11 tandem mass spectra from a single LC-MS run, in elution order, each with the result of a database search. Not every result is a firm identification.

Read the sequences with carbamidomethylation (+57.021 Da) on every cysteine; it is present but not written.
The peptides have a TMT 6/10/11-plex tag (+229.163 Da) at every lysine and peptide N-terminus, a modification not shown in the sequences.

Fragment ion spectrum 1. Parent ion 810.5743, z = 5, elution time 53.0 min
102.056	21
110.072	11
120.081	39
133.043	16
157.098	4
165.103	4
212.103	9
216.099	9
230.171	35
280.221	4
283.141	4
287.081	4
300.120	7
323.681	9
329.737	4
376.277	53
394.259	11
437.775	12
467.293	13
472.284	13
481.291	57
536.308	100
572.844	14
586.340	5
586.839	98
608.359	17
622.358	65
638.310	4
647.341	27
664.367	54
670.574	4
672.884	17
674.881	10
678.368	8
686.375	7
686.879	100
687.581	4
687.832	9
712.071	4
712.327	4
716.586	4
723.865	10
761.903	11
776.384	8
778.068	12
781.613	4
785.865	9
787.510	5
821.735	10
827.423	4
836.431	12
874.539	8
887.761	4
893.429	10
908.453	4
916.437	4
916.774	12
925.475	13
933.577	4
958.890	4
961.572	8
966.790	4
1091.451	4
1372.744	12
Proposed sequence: KAESSPNAEPSDEGNSREHS(ph)AGSCTNFQCK (prob. 35%); alternatively KAESSPNAEPSDEGNS(ph)REHSAGSCTNFQCK (prob. 20%); alternatively KAESSPNAEPSDEGNSREHSAGS(ph)CTNFQCK (prob. 15%); alternatively KAESSPNAEPSDEGNSREHSAGSCT(ph)NFQCK (prob. 10%); alternatively something unlisted (prob. 20%)
The fragments leave the site open.
Fragment ions, taking the likeliest candidate:
102.056,imm E
110.072,imm H
120.081,imm F
133.043,imm C(cam)
212.103,internal-PN
216.099,internal-TN
230.171,intact tag
283.141,internal-PNA
300.120,internal-PSD
329.737,b2++
376.277,y1
394.259,b3++
437.775,b4++
472.284,b5-H2O++
481.291,b5++
536.308,y2
586.839,b7++
622.358,b8++
647.341,y3-NH3
664.367,y3
678.368,b9-NH3++
686.879,b9++
787.510,b3
827.423,b12-H2O++
836.431,b12++
874.539,b4
908.453,y5-NH3
925.475,y5
933.577,a5
961.572,b5
1372.744,b9

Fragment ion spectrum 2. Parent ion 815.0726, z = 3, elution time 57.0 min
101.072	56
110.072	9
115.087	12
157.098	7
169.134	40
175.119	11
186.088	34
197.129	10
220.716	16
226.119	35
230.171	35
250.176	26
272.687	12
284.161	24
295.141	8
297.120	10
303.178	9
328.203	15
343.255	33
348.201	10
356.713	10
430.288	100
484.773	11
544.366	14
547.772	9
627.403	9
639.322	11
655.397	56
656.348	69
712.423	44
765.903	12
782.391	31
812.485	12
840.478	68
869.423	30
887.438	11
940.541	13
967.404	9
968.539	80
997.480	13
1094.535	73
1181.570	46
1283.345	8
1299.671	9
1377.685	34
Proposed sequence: LSPQGQQPVSPQSGS(ph)PQQQR (prob. 98%)
Species: Mus musculus
Fragment ions:
101.072,imm Q
169.134,internal-PV-CO
175.119,y1
186.088,internal-QG
197.129,internal-PV
226.119,internal-PQ
230.171,intact tag
284.161,internal-PVS
303.178,y2
343.255,b1
430.288,b2
547.772,y10-H3PO4++
627.403,a4
639.322,y5-NH3
655.397,b4
656.348,y5
712.423,b5
782.391,y7-H3PO4
812.485,a6
840.478,b6
869.423,y8-H3PO4
940.541,a7
967.404,y8
968.539,b7
997.480,y9-H3PO4
1094.535,y10-H3PO4
1181.570,y11-H3PO4
1377.685,y13-H3PO4

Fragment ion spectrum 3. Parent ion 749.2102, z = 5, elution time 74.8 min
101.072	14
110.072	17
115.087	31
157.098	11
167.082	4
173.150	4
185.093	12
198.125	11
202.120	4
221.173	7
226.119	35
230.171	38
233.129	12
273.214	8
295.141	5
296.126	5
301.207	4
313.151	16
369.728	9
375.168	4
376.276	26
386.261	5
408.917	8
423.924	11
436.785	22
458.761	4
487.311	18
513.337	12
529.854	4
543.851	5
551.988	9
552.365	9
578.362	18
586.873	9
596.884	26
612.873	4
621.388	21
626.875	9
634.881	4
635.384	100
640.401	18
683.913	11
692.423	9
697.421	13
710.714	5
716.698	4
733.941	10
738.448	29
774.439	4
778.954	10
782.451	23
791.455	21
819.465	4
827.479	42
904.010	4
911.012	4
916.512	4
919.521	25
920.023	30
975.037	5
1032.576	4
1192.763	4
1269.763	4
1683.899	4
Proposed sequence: AVKDTLS(ph)NPQSPQPSPYNSPKPQHK (prob. 98%)
Species: Mus musculus
Fragment ions:
101.072,imm Q
110.072,imm H
157.098,internal-SP-CO
167.082,internal-SP-H2O
185.093,internal-SP
198.125,internal-PQ-CO
226.119,internal-PQ
230.171,intact tag
273.214,a1
295.141,internal-PQS-H2O
301.207,b1
313.151,internal-PQS
369.728,y4++
375.168,internal-PYN
376.276,y1
436.785,b4++
487.311,b5++
513.337,y2
543.851,b6++
551.988,y10+++
578.362,b7-H3PO4++
596.884,y6++
635.384,b8-H3PO4++
640.401,y7++
683.913,b9-H3PO4++
697.421,y8++
738.448,y4
778.954,y9++
791.455,b11-H3PO4++
827.479,y10++
904.010,b13-H3PO4++
911.012,y12-NH3++
916.512,internal-PYNSPK
919.521,y12++
920.023,y12++ iso1
975.037,y13-NH3++
1192.763,y6
1269.763,b8-H3PO4

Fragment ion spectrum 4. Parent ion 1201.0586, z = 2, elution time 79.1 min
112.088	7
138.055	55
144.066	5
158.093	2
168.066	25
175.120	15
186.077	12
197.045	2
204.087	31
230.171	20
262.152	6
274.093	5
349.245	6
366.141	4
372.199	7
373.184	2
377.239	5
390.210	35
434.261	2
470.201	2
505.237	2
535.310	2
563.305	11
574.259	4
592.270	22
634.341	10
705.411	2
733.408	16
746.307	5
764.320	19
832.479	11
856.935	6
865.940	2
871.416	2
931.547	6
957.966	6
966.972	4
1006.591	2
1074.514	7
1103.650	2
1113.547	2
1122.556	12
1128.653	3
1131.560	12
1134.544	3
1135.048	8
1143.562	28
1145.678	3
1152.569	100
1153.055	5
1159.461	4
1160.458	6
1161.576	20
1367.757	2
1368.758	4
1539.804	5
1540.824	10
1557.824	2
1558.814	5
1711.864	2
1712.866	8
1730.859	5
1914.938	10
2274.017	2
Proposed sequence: FGEAVVVGRPGS(ph)GDGDSDQSR (prob. 98%)
Species: Mus musculus
Fragment ions:
112.088,imm R-NH3
158.093,y1-NH3
175.120,y1
230.171,intact tag
262.152,y2
349.245,a1
372.199,y3-H2O
373.184,y3-NH3
377.239,b1
390.210,y3
434.261,b2
505.237,y4
535.310,a3
563.305,b3
574.259,y5-H2O
592.270,y5
634.341,b4
705.411,a5
733.408,b5
746.307,y7-H2O
764.320,y7
832.479,b6
931.547,b7
1159.461,y12-H3PO4
1367.757,b12-H3PO4
1539.804,b14-H3PO4
1711.864,b16-H3PO4

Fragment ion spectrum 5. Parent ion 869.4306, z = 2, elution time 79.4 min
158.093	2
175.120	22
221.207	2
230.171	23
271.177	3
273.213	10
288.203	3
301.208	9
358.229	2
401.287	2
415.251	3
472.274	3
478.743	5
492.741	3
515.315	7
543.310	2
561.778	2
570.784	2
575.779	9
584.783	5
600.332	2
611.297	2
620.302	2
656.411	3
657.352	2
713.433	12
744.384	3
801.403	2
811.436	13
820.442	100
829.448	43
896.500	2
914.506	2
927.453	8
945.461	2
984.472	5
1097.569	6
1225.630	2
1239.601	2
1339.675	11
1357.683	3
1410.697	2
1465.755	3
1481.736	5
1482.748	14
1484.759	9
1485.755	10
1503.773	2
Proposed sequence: AGGGAGGSGGS(ph)GPSAILR (prob. 95%)
Species: Mus musculus
Fragment ions:
158.093,y1-NH3
175.120,y1
230.171,intact tag
271.177,y2-NH3
273.213,a1
288.203,y2
301.208,b1
358.229,b2
401.287,y3
415.251,b3
472.274,b4
515.315,a5
543.310,b5
600.332,b6
656.411,y6
657.352,b7
713.433,y7
744.384,b8
801.403,b9
820.442,precursor-H3PO4++
896.500,y10-H3PO4
927.453,b11-H3PO4
984.472,b12-H3PO4
1097.569,y13-H3PO4
1225.630,y15-H3PO4
1239.601,b15-H3PO4
1339.675,y17-H3PO4
1465.755,b17-H3PO4

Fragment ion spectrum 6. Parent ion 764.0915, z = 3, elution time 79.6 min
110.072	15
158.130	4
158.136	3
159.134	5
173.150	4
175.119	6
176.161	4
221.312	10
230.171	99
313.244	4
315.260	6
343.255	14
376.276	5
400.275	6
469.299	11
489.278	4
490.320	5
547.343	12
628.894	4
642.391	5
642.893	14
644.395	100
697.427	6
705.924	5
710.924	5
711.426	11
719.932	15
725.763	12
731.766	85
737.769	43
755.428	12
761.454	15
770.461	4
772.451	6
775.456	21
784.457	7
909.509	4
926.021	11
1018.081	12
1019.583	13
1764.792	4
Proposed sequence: IGS(ph)TENLKHQPGGGK (prob. 85%); alternatively IGST(ph)ENLKHQPGGGK (prob. 15%)
The fragments leave the site open.
Species: Mus musculus
Fragment ions, taking the likeliest candidate:
110.072,imm H
230.171,intact tag
315.260,a1
343.255,b1
376.276,y1
400.275,b2
469.299,b3-H3PO4
490.320,y3
547.343,y4
642.391,b8-H3PO4++
644.395,y5
710.924,b9-H3PO4++
755.428,y6-NH3
772.451,y6
909.509,y7

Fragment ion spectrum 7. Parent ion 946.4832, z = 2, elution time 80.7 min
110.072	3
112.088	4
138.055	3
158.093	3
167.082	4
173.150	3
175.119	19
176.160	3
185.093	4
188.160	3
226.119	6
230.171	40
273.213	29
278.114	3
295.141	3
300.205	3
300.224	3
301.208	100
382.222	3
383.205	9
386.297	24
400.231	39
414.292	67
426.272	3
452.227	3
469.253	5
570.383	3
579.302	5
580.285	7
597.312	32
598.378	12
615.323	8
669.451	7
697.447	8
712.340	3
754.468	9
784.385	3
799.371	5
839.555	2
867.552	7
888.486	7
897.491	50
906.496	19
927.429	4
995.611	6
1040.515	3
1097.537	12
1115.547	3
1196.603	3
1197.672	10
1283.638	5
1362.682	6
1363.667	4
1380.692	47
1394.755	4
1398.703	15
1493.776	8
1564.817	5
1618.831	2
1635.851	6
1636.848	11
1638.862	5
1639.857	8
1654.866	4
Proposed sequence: ALPSVGLQSDQS(ph)PQR (prob. 99%)
Species: Mus musculus
Fragment ions:
112.088,imm R-NH3
158.093,y1-NH3
167.082,internal-PS-H2O
175.119,y1
185.093,internal-PS
226.119,internal-PQ
230.171,intact tag
273.213,a1
301.208,b1
382.222,y3-H2O
383.205,y3-NH3
386.297,a2
400.231,y3
414.292,b2
469.253,y4-H3PO4
570.383,a4
597.312,y5-H3PO4
598.378,b4
669.451,a5
697.447,b5
712.340,y6-H3PO4
754.468,b6
799.371,y7-H3PO4
839.555,a7
867.552,b7
897.491,precursor-H3PO4++
927.429,y8-H3PO4
995.611,b8
1040.515,y9-H3PO4
1097.537,y10-H3PO4
1196.603,y11-H3PO4
1197.672,b10
1283.638,y12-H3PO4
1380.692,y13-H3PO4
1394.755,b12-H3PO4
1493.776,y14-H3PO4

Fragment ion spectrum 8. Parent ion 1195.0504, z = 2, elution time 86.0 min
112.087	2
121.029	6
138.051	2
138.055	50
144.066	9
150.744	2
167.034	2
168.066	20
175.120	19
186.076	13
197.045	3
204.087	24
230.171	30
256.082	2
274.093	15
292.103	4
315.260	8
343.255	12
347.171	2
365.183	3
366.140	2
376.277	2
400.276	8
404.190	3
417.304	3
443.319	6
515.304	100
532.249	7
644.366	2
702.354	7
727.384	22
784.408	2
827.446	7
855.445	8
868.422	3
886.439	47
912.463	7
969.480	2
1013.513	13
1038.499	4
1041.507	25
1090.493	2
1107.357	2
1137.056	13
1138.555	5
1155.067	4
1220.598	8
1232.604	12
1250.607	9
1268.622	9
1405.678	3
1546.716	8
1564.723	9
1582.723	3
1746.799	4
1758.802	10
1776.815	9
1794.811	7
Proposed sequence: LGDPDGAGEPPST(ph)PSGLGAGGDR (prob. 90%); alternatively LGDPDGAGEPPS(ph)TPSGLGAGGDR (prob. 5%)
The fragments leave the site open.
Species: Mus musculus
Fragment ions, taking the likeliest candidate:
112.087,imm R-NH3
175.120,y1
230.171,intact tag
315.260,a1
343.255,b1
347.171,y3
400.276,b2
404.190,y4
515.304,b3
532.249,y6
702.354,y8
727.384,b5
784.408,b6
827.446,a7
855.445,b7
868.422,y10-H2O
886.439,y10
912.463,b8
969.480,y11-H3PO4
1013.513,a9
1041.507,b9
1138.555,b10
1250.607,y14-H3PO4
1405.678,b13-H3PO4
1776.815,y20-H3PO4

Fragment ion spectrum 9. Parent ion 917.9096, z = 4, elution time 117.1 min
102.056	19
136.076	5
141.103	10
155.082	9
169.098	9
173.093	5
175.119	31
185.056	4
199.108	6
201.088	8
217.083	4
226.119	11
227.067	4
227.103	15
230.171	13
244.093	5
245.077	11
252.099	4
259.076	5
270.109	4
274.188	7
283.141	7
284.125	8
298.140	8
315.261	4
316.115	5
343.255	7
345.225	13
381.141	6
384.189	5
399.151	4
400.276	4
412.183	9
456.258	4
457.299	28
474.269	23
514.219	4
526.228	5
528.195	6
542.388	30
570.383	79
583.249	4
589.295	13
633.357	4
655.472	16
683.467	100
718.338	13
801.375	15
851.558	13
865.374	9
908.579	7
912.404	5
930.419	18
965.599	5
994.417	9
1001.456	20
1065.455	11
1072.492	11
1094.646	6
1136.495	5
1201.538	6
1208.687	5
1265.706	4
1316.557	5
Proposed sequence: LGGLLPAGGENGPEATDVS(ph)DEDEAAEM(ox)EDEAVR (prob. 60%); alternatively LGGLLPAGGENGPEAT(ph)DVSDEDEAAEM(ox)EDEAVR (prob. 40%)
The fragments leave the site open.
Species: Mus musculus
Fragment ions, taking the likeliest candidate:
102.056,imm E
141.103,internal-PA-CO
155.082,internal-GP
169.098,internal-PA
173.093,internal-AT
175.119,y1
199.108,internal-PE-CO
201.088,internal-EA
217.083,internal-TD
226.119,internal-PAG
227.067,internal-DE-H2O
227.103,internal-PE
230.171,intact tag
244.093,internal-EN
245.077,internal-DE
274.188,y2
283.141,internal-PAGG
284.125,internal-GPE
298.140,internal-PEA
315.261,a1
316.115,internal-DEA
343.255,b1
345.225,y3
400.276,b2
412.183,internal-PAGGE
456.258,y4-H2O
457.299,b3
474.269,y4
514.219,internal-PEATD
526.228,internal-PAGGEN
542.388,a4
570.383,b4
589.295,y5
655.472,a5
683.467,b5
718.338,y6
801.375,y7-CH4SO
851.558,b7
865.374,y7
908.579,b8
930.419,y8-CH4SO
965.599,b9
994.417,y8
1001.456,y9-CH4SO
1065.455,y9
1072.492,y10-CH4SO
1094.646,b10
1136.495,y10
1201.538,y11-CH4SO
1208.687,b11
1265.706,b12
1316.557,y12-CH4SO

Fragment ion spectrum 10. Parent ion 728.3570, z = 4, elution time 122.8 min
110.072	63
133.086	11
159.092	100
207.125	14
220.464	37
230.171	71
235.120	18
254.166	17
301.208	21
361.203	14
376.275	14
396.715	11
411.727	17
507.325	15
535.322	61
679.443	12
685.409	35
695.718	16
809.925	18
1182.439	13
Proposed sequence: APHWTSASLTEAAAHPHS(ph)PEM(ox)K (prob. 50%); alternatively something unlisted (prob. 50%)
Fragment ions:
110.072,imm H
159.092,imm W
207.125,internal-PH-CO
230.171,intact tag
235.120,internal-PH
301.208,b1
361.203,b4++
376.275,y1
411.727,b5++
507.325,a3
535.322,b3
685.409,y4-CH4SO

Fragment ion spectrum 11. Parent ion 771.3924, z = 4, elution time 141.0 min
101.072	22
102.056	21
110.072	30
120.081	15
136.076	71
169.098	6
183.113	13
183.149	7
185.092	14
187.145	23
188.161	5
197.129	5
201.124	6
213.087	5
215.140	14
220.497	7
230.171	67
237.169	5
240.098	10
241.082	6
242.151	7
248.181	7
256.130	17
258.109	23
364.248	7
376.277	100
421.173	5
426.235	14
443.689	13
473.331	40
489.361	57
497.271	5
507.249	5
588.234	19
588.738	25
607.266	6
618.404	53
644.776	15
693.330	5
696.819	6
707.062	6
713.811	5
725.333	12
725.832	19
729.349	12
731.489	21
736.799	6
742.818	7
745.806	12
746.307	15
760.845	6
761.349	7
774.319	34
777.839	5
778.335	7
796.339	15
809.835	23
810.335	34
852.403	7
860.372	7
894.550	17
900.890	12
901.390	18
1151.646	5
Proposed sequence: ARS(ph)M(ox)DSSDLSDGAVTLQEYLELK (prob. 50%); alternatively ARSM(ox)DS(ph)SDLSDGAVTLQEYLELK (prob. 20%); alternatively ARSM(ox)DSS(ph)DLSDGAVTLQEYLELK (prob. 20%)
The fragments leave the site open.
Species: Mus musculus
Fragment ions, taking the likeliest candidate:
101.072,imm Q
102.056,imm E
136.076,imm Y
183.113,internal-LS-H2O
187.145,internal-TL-CO
197.129,internal-TL-H2O
201.124,internal-LS
215.140,internal-TL
230.171,intact tag
240.098,internal-QE-H2O
242.151,internal-LQ
258.109,internal-QE
376.277,y1
421.173,internal-QEY
443.689,b5++
489.361,y2
588.234,b8++
588.738,b8++ iso1
618.404,y3
644.776,b9++
696.819,b11-H3PO4++
725.333,b12-H3PO4++
725.832,b12-H3PO4++ iso1
731.489,y4
736.799,b11-H2O++
745.806,b11++
746.307,b11++ iso1
760.845,b13-H3PO4++
761.349,b13-H3PO4++ iso1
774.319,b12++
809.835,b13++
810.335,b13++ iso1
894.550,y5
900.890,b15-H2O++
901.390,b15-H2O++ iso1
1151.646,y7

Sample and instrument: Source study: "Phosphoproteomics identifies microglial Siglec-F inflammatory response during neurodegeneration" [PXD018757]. This one is from Mus musculus. Conditions of this sample: method: TMT labelled, phosphopeptide enrichment, LC-MS/MS. The enzyme used for digestion was trypsin. The experiment used HCD for fragmentation.